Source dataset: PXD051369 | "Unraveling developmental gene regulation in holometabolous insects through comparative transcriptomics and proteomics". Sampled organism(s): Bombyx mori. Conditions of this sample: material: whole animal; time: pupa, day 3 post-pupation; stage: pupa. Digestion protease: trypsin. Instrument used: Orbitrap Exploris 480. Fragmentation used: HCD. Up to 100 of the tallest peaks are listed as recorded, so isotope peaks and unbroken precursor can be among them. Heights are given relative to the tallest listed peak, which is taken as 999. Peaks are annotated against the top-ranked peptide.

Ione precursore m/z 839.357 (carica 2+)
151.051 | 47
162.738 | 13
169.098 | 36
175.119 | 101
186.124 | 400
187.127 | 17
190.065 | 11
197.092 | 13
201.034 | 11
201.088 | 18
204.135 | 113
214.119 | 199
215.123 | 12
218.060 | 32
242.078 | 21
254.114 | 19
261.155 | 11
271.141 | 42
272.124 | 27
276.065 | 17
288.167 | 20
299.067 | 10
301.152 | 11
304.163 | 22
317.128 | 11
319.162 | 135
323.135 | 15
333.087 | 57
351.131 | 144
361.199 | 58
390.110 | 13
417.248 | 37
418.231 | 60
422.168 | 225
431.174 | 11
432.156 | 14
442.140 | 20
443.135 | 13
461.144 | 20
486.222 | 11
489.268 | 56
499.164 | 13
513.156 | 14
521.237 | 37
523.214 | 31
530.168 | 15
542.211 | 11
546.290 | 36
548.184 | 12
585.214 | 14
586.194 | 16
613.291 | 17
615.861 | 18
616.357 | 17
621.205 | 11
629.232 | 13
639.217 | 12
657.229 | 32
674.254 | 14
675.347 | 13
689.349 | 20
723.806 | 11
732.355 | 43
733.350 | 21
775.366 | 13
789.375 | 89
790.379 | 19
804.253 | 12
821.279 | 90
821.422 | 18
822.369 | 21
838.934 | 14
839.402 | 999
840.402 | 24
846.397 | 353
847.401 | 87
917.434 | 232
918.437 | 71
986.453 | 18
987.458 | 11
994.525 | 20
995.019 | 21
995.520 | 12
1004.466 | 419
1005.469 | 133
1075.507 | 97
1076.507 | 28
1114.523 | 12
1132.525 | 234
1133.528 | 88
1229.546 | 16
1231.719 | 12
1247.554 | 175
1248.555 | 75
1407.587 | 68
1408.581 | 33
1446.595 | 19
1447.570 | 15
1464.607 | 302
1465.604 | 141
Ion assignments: [(175.119, "y1"), (186.124, "a2"), (187.127, "a2 isotope"), (190.065, "int GC(cam)-CO"), (197.092, "b2-NH3"), (214.119, "b2"), (215.123, "b2 isotope"), (218.060, "int GC(cam)"), (254.114, "b3-NH3"), (271.141, "b3"), (276.065, "int C(cam)D"), (304.163, "y2"), (317.128, "int VGC(cam)"), (333.087, "int GC(cam)D"), (390.110, "int GC(cam)DG"), (417.248, "y3"), (431.174, "b4"), (432.156, "int VGC(cam)D"), (546.290, "y4"), (585.214, "b6-H2O"), (586.194, "b6-NH3"), (657.229, "b7-NH3"), (674.254, "b7"), (723.806, "y15-H2O++"), (732.355, "y6"), (789.375, "y7"), (790.379, "y7 isotope"), (846.397, "y8"), (847.401, "y8 isotope"), (917.434, "y9"), (918.437, "y9 isotope"), (986.453, "y10-H2O"), (987.458, "y10-H2O isotope"), (1004.466, "y10"), (1005.469, "y10 isotope"), (1075.507, "y11"), (1076.507, "y11 isotope"), (1114.523, "y12-H2O"), (1132.525, "y12"), (1133.528, "y12 isotope"), (1229.546, "y13-H2O"), (1247.554, "y13"), (1248.555, "y13 isotope"), (1407.587, "y14"), (1408.581, "y14 isotope"), (1446.595, "y15-H2O"), (1447.570, "y15-NH3"), (1464.607, "y15"), (1465.604, "y15 isotope")]
Possible identities:
1. NVGC(cam)DGASAGGGEELER [probable, 90%]
Elemental formula: C64H104N22O29S; Source protein: Chitin-binding type-2 domain-containing protein (A0A8R2QW70); Location: 96-112; Precursor neutral mass: 1676.699 Da